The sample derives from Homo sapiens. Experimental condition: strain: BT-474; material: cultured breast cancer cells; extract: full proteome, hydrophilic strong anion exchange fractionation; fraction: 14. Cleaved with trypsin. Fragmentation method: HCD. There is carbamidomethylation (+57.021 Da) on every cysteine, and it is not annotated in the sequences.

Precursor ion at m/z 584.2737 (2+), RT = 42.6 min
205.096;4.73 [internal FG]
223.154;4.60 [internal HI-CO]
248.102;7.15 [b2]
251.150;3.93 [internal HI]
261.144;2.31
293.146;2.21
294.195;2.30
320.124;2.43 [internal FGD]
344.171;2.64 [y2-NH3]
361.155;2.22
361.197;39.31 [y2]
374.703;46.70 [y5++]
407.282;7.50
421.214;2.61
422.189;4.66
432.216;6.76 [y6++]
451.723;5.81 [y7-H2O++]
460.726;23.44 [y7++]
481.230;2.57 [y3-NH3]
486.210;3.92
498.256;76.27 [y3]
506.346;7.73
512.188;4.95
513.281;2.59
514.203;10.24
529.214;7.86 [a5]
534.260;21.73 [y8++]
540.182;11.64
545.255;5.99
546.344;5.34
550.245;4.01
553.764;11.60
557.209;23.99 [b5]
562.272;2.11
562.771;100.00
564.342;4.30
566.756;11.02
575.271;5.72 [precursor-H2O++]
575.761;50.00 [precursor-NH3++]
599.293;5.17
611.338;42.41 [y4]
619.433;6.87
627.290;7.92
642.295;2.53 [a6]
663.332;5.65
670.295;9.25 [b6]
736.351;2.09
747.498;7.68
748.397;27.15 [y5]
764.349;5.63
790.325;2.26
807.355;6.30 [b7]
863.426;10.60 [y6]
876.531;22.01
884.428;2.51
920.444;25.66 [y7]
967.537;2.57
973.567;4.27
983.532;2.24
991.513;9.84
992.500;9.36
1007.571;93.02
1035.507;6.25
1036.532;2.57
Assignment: [Carbamyl]-GFGDHIHWR
ID confidence: 99%
Theoretical neutral mass: 1166.5370 Da | Mass error: -3.5 ppm | Intensity explained: 53% | Protein match: Thioredoxin domain-containing protein 12 (TXNDC12, O95881) | Protein positions: 33-41 | Organism: Homo sapiens | Observed mass: 1166.533 Da | Order not shown by the fragments: W8-R9